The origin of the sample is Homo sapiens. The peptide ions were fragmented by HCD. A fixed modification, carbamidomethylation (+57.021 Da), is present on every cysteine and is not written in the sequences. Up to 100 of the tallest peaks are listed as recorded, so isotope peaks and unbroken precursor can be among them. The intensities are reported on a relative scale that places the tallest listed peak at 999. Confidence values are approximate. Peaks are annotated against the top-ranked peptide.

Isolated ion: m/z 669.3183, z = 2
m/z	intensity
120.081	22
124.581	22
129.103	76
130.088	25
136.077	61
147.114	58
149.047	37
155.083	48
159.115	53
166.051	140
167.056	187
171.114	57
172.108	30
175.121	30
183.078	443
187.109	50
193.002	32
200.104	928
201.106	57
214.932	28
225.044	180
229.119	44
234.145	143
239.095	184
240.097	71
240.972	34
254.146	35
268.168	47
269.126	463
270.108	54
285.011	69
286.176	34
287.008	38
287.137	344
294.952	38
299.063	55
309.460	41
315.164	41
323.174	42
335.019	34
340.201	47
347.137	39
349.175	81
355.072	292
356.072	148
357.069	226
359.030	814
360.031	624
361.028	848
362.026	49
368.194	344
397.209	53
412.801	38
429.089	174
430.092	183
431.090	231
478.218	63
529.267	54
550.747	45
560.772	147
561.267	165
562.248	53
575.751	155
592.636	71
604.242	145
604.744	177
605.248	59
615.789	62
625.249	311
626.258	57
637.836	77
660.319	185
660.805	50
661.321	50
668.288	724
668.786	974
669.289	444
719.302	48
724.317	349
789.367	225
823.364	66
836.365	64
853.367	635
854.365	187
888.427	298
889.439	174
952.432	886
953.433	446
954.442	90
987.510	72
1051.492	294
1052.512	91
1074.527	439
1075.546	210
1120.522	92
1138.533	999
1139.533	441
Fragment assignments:
- 147.114: y1 +K
- 234.145: y2 +S
- 349.175: y3 +D
- 478.218: y4 +E
- 625.249: y5 +M(+15.99)
- 724.317: y6 +V
- 853.367: y7 +E
- 952.432: y8 +V
- 1051.492: y9 +V
- 1138.533: y10 +S
- 200.104: b2 +AQ
- 287.137: b3 +S
- 129.103: y1-H2O
- 130.088: y1-NH3
- 789.367: y7-CH4SO
- 987.510: y9-CH4SO
- 1120.522: y10-H2O
- 560.772: y10-H2O^2+
- 561.267: y10-NH3^2+
- 183.078: b2-NH3
- 269.126: b3-H2O
- 270.108: b3-NH3
- 368.194: b4-H2O
- 172.108: a2
- 660.319: prec-H2O^2+
- 660.805: prec-NH3^2+
- 159.115: internal SV-CO
- 187.109: internal SV
- 229.119: internal VE
- 268.168: internal SVV-H2O
- 286.176: internal SVV
- 201.106: b2 isotope
- 626.258: y5 isotope
- 854.365: y7 isotope
- 953.433: y8 isotope
- 954.442: y8 2nd isotope
- 1139.533: y10 isotope
Proposed sequence: AQSVVEVM(+15.99)EDSK - 99%
Bond coverage: 10 of 11
From protein: V-type proton ATPase subunit C 2 (ATP6V1C2, Q8NEY4)
Protein positions: 72-83
Species: Homo sapiens
Neutral mass: 1336.622 Da
Stretches of unproven order: A1-Q2